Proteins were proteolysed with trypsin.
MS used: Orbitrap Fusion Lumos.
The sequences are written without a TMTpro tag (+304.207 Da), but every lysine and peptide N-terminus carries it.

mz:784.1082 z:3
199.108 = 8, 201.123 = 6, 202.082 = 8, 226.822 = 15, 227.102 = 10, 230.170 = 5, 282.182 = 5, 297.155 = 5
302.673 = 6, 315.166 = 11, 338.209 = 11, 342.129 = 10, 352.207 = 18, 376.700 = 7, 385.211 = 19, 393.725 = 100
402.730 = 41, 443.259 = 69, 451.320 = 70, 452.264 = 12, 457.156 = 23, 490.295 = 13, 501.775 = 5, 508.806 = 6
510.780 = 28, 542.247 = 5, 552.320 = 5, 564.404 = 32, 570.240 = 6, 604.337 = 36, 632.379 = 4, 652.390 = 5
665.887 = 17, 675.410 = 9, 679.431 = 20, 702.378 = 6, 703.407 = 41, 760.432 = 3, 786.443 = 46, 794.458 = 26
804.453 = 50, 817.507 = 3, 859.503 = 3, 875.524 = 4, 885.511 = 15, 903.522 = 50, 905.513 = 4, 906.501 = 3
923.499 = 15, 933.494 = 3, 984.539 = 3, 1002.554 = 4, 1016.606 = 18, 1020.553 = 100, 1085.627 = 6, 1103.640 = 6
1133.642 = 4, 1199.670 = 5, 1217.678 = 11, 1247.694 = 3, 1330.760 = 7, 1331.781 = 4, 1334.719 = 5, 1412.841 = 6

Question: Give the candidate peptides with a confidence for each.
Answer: {"GQNVTVISNLPEDDIK": 0.99}

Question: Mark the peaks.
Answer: 199.108 (int(PE-CO)) | 201.123 (int(VT)) | 202.082 (int(SN)) | 227.102 (int(PE)) | 297.155 (int(NVT-H2O)) | 315.166 (int(NVT)) | 342.129 (int(PED)) | 451.320 (y1) | 457.156 (int(PEDD)) | 490.295 (b2) | 501.775 (y6-H2O++) | 510.780 (y6++) | 564.404 (y2) | 570.240 (int(PEDDI)) | 604.337 (b3) | 675.410 (a4) | 679.431 (y3) | 703.407 (b4) | 786.443 (b5-H2O) | 794.458 (y4) | 804.453 (b5) | 875.524 (a6) | 885.511 (b6-H2O) | 903.522 (b6) | 923.499 (y5) | 1016.606 (b7) | 1020.553 (y6) | 1085.627 (b8-H2O) | 1103.640 (b8) | 1133.642 (y7) | 1199.670 (b9-H2O) | 1217.678 (b9) | 1330.760 (b10) | 1334.719 (y9)

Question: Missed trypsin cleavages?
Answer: It has none.

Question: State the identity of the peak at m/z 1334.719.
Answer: The signal at m/z 1334.719 is annotated y9: the last 9 residues (SNLPEDDIK), charge 1+.

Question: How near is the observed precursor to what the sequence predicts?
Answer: theoretical_mz=784.1085; error=-0.4 ppm.